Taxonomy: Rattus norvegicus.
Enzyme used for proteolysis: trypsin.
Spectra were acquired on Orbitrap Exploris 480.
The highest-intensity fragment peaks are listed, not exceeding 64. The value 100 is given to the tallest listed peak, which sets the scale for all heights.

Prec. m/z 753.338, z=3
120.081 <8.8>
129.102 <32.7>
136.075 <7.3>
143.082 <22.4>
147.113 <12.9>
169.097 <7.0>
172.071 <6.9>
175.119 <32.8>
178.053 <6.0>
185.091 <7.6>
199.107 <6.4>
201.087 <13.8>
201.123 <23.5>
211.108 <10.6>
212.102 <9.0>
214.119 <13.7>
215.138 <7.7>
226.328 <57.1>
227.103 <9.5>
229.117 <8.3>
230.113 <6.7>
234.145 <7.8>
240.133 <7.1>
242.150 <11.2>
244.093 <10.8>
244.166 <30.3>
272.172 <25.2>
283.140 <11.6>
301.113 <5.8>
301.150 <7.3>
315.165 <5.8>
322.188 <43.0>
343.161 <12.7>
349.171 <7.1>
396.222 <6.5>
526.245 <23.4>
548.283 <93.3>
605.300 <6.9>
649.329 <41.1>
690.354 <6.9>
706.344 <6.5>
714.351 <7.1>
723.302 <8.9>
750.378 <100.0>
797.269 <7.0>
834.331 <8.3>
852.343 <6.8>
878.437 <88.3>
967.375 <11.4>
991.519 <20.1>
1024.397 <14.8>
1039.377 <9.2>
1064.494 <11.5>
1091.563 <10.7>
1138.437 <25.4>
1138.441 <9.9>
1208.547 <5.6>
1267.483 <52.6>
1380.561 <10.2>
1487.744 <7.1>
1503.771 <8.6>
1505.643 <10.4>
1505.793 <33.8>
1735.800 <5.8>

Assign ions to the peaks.
y1 (175.119), y2 (322.188), y4 (548.283), y5 (649.329), y6 (750.378), y7 (878.437), y8 (991.519), b2 (229.117), b3 (343.161), b6 (723.302), b7 (852.343), b8 (967.375), b9 (1024.397), b10 (1138.441), b11 (1267.483), b12 (1380.561), b2-H2O (211.108), b7-H2O (834.331), a2 (201.123), a3 (315.165), GN internal (172.071), TP internal (199.107), QT-H2O internal (212.102), VN internal (214.119), PE internal (227.103), QT internal (230.113), LQ internal (242.150), NE internal (244.093), GNE internal (301.113), immonium F (120.081)

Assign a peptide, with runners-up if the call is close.
EVNQHDEDGNELQTTPEFR
Probability correct: 99%